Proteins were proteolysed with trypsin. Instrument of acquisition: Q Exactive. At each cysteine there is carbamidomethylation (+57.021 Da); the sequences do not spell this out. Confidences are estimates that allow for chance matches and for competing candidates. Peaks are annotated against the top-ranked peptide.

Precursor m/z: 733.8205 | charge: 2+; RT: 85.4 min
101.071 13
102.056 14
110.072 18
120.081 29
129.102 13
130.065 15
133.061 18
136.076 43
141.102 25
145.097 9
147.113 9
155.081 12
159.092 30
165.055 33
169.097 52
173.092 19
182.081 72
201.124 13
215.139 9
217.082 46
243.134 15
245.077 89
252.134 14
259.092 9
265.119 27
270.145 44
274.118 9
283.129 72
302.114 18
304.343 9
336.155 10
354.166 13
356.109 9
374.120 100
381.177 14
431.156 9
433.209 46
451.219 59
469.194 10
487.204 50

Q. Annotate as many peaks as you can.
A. immonium E = 102.056 | immonium Y = 136.076 | internal-PA-CO = 141.102 | internal-AT-CO = 145.097 | internal-AT-H2O = 155.081 | immonium W = 159.092 | internal-PA = 169.097 | internal-AT = 173.092 | y1 = 182.081 | internal-EL-CO = 215.139 | a2 = 217.082 | internal-EL = 243.134 | b2 = 245.077 | internal-PAT-H2O = 252.134 | internal-EE = 259.092 | y2-H2O = 265.119 | internal-PAT = 270.145 | internal-DW-CO = 274.118 | y2 = 283.129 | internal-DW = 302.114 | y3-H2O = 336.155 | y3 = 354.166 | b3-H2O = 356.109 | b3 = 374.120 | internal-DWE = 431.156 | y4-H2O = 433.209 | y4 = 451.219 | b4-H2O = 469.194 | b4 = 487.204

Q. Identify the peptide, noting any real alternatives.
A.
1) DEELVDWEPATY [very high, 99%]

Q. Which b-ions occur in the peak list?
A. b2, b3 and b4.

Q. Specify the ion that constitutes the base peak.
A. The peak at m/z 374.120 is assigned to b3, which represents the first 3 residues (DEE), charge 1+.

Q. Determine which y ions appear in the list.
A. y1, y2, y3 and y4.

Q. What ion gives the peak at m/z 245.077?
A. Assignment for m/z 245.077: b2, i.e. the first 2 residues (DE), charge 1+.